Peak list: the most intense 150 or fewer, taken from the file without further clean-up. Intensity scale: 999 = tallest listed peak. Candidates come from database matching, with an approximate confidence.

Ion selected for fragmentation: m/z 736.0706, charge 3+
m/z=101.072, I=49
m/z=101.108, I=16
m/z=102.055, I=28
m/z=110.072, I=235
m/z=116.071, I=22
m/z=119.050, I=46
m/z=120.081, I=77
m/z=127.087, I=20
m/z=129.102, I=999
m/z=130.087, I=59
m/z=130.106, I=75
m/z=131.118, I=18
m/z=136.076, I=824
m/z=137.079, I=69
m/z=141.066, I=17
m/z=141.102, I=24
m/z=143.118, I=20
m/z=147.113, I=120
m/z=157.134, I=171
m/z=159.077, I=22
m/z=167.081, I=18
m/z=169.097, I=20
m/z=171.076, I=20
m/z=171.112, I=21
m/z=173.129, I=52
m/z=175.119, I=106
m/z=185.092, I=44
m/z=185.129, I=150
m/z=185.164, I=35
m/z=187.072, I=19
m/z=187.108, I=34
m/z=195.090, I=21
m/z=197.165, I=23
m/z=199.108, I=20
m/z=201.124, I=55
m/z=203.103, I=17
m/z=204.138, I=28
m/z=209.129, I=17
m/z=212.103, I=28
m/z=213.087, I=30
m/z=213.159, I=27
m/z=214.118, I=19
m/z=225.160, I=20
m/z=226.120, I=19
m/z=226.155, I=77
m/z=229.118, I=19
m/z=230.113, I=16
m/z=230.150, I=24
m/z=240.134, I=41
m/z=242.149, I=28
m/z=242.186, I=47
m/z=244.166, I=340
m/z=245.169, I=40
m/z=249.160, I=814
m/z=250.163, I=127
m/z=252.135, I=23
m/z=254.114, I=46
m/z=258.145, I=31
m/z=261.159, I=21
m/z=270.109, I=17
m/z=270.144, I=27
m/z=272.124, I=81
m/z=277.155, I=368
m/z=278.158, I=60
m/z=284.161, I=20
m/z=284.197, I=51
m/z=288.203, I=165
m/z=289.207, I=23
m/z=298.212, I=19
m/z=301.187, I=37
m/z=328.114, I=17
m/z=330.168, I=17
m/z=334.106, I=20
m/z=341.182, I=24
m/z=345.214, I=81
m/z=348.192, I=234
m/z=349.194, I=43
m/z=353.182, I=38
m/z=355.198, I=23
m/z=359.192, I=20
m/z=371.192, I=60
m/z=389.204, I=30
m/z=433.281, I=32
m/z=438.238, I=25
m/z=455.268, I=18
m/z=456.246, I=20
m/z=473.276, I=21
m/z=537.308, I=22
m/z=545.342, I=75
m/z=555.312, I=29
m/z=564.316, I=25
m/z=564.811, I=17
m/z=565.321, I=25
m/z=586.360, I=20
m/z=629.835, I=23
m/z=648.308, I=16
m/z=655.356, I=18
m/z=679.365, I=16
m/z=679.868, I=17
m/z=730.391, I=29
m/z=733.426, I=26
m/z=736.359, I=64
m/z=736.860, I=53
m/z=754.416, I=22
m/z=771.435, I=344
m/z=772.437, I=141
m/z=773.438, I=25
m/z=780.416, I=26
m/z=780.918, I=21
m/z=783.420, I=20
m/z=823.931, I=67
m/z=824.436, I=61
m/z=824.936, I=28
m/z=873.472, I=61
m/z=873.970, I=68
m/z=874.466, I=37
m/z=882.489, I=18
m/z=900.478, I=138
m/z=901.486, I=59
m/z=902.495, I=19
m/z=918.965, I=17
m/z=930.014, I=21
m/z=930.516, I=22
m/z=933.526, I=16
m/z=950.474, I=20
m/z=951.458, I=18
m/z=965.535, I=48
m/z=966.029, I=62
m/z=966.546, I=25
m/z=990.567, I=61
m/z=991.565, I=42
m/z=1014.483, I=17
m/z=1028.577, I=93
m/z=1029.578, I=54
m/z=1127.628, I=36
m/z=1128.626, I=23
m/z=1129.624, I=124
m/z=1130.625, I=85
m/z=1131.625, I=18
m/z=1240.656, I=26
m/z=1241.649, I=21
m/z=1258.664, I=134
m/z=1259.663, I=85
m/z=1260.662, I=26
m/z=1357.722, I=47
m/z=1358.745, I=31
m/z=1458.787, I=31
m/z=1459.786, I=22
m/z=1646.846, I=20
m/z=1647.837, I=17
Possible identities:
1. YIAIVSTTVETKEPEKEIR [very strong, 99%]
Chemical formula: C98H164N24O33
Matched intensity: 61%
Cleavages seen: 16 of 18
Organism: Homo sapiens
Residues whose order the peaks leave open: Y1-I2, P14-E15
Peak assignments: 101.108: Imm-K; 102.055: Imm-E; 136.076: Imm-Y; 137.079: Imm-Y M+1; 157.134: int IA-CO; 169.097: int VS-H2O; 173.129: int TV-CO; 175.119: y1; 185.092: int TT-H2O; 185.129: int IA; 185.164: int IV-CO; 187.108: int VS; 201.124: int TV; 203.103: int TT; 209.129: y3++; 213.159: int IV; 229.118: int VE; 230.150: int TK; 240.134: int KE-H2O; 249.160: a2; 250.163: a2 M+1; 258.145: int KE; 277.155: b2; 278.158: b2 M+1; 284.197: int AIV; 288.203: y2; 289.207: y2 M+1; 298.212: int IAI; 330.168: int TVE; 341.182: int ETK-H2O; 348.192: b3; 349.194: b3 M+1; 355.198: int KEP; 359.192: int ETK; 389.204: int VSTT; 456.246: int TKEP; 545.342: y4; 565.321: y9++; 629.835: y10++; 679.365: y11++; 679.868: y11++ M+1; 730.391: prec-NH3+++; 754.416: y6-NH3; 771.435: y6; 772.437: y6 M+1; 773.438: y6 M+2; 780.416: y13++; 780.918: y13++ M+1; 823.931: y14++; 824.436: y14++ M+1; 824.936: y14++ M+2; 873.472: y15++; 873.970: y15++ M+1; 874.466: y15++ M+2; 900.478: y7; 901.486: y7 M+1; 902.495: y7 M+2; 930.014: y16++; 930.516: y16++ M+1; 965.535: y17++; 966.029: y17++ M+1; 1028.577: y8; 1029.578: y8 M+1; 1129.624: y9; 1130.625: y9 M+1; 1131.625: y9 M+2; 1240.656: y10-H2O; 1241.649: y10-H2O M+1; 1258.664: y10; 1259.663: y10 M+1; 1260.662: y10 M+2; 1357.722: y11; 1458.787: y12; 1459.786: y12 M+1; 1646.846: y14; 1647.837: y14 M+1

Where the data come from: The sample was sourced from Homo sapiens. Recorded for this sample: strain: HUVEC (primary human umbilical vein endothelial cells); material: endothelial cells; extract: cytoplasmic protein fraction; treatment: untreated control; method: Q Exactive, data-dependent acquisition, label-free. The digest was prepared with trypsin. Method used for fragmentation: HCD.